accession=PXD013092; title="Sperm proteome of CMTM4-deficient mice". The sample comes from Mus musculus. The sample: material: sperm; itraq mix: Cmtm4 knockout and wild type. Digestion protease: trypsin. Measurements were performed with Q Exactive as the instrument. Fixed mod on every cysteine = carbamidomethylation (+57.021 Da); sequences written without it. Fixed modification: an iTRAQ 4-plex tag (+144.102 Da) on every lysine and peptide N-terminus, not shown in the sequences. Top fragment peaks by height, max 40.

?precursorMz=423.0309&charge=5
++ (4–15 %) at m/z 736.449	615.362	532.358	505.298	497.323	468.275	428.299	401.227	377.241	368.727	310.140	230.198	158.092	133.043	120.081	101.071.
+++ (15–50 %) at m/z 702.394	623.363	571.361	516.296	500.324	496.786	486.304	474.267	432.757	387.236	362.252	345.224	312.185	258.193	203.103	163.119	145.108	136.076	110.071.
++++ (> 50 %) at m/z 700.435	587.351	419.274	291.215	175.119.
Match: EIVHIQAGQCGNQIGAK, 0.50 / EIVHLQAGQCGNQIGAK, 0.50
Measured neutral mass: 2110.118 Da
Assignments (top candidate): 101.07: imm(Q) | 110.07: imm(H) | 133.04: imm(C(cam)) | 145.11: whole tag | 291.22: y1 | 312.19: b4++ | 345.22: y2-NH3 | 362.25: y2 | 368.73: b5++ | 387.24: b2 | 419.27: y3 | 432.76: b6++ | 468.28: b7++ | 486.30: b3 | 496.79: b8++ | 532.36: y4 | 623.36: b4 | 736.45: b5